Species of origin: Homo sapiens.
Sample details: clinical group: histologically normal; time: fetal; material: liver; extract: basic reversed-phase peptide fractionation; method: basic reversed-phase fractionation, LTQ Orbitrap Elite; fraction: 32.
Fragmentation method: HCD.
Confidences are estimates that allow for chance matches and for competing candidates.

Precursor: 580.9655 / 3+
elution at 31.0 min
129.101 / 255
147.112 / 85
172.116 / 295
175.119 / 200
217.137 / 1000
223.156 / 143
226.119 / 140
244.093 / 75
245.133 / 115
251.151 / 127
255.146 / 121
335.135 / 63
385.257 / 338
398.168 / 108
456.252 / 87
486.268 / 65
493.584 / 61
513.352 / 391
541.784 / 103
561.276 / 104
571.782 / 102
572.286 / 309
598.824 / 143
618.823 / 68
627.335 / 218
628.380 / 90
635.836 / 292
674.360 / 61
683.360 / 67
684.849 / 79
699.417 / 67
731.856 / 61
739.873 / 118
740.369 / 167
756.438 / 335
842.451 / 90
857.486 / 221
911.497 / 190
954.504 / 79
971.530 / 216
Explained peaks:
| m/z | ion |
|---|---|
| 175.119 | y1 |
| 217.137 | a2 |
| 226.119 | PQ internal |
| 244.093 | QD internal |
| 245.133 | b2 |
| 385.257 | y3 |
| 398.168 | QDGP internal |
| 486.268 | y9++ |
| 513.352 | y4 |
| 541.784 | y10-NH3++ |
| 598.824 | y11++ |
| 618.823 | y12-NH3++ |
| 627.335 | y12++ |
| 628.380 | y5 |
| 684.849 | y13++ |
| 699.417 | y6 |
| 739.873 | y14-H2O++ |
| 740.369 | y14-NH3++ |
| 756.438 | y7 |
| 857.486 | y8 |
| 954.504 | y9-NH3 |
| 971.530 | y9 |
Top hit: MIQDGPQNTGADKPLR [99%]
Modified residues: none
Calculated mass: 1739.8625 Da
Precursor mass error: +7.0 ppm
Share of listed intensity explained: 63%
Protein match: Far upstream element-binding protein 1 (FUBP1, Q96AE4)
Location: 221-236
Species: Homo sapiens
Neutral mass: 1739.875 Da
Residues whose order the peaks leave open: M1-I2, P6-Q7, P14-L15